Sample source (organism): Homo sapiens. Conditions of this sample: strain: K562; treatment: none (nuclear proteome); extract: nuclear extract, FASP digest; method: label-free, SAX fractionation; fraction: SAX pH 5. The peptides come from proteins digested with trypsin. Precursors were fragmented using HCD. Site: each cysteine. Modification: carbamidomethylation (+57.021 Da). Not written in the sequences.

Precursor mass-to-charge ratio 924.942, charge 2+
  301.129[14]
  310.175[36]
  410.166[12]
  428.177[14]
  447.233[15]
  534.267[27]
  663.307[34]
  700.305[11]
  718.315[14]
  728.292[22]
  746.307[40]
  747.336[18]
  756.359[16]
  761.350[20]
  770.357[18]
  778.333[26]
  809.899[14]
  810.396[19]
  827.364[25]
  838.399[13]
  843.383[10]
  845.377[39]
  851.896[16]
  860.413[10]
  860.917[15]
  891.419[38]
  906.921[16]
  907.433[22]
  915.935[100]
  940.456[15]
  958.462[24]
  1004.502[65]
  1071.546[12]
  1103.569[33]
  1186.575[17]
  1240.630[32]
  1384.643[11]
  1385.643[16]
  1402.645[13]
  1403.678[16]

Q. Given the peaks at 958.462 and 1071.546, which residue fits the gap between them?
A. The residue mass of leucine or isoleucine (L/I) is 113.084, which matches the gap of 113.084.

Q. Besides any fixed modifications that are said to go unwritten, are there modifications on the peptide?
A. No, nothing to report.

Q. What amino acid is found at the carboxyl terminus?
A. It is lysine (K).

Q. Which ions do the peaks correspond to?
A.
| m/z | ion |
|---|---|
| 301.129 | int YH |
| 310.175 | y2 |
| 428.177 | b5-H2O |
| 447.233 | y3 |
| 534.267 | y4 |
| 663.307 | y5 |
| 718.315 | a7 |
| 728.292 | b7-H2O |
| 746.307 | b7 |
| 761.350 | b14-H2O 2+ |
| 770.357 | b14 2+ |
| 778.333 | y6 |
| 809.899 | y14 2+ |
| 810.396 | y14 2+ isotope |
| 827.364 | b8-H2O |
| 845.377 | b8 |
| 851.896 | b15 2+ |
| 860.413 | y15 2+ |
| 860.917 | y15 2+ isotope |
| 891.419 | y7 |
| 915.935 | prec-H2O 2+ |
| 940.456 | b9-H2O |
| 958.462 | b9 |
| 1004.502 | y8 |
| 1071.546 | b10 |
| 1103.569 | y9 |
| 1186.575 | b11 |
| 1240.630 | y10 |
| 1384.643 | b13-H2O |
| 1385.643 | b13-H2O isotope |
| 1402.645 | b13 |
| 1403.678 | y11 |

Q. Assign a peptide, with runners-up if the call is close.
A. ETGGTYHVILDESHYK 0.99

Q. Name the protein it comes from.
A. General transcription factor IIH subunit 2-like protein (GTF2H2C, Q6P1K8), residues 214 to 229; number of other genes with the same peptide: 1.

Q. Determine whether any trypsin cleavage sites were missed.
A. No missed cleavages.

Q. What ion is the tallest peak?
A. m/z 915.935 is labelled prec-H2O 2+, which refers to the whole peptide after loss of water.

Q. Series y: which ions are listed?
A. y2, y3, y4, y5, y6, y7, y8, y9, y10, y11, y14 and y15.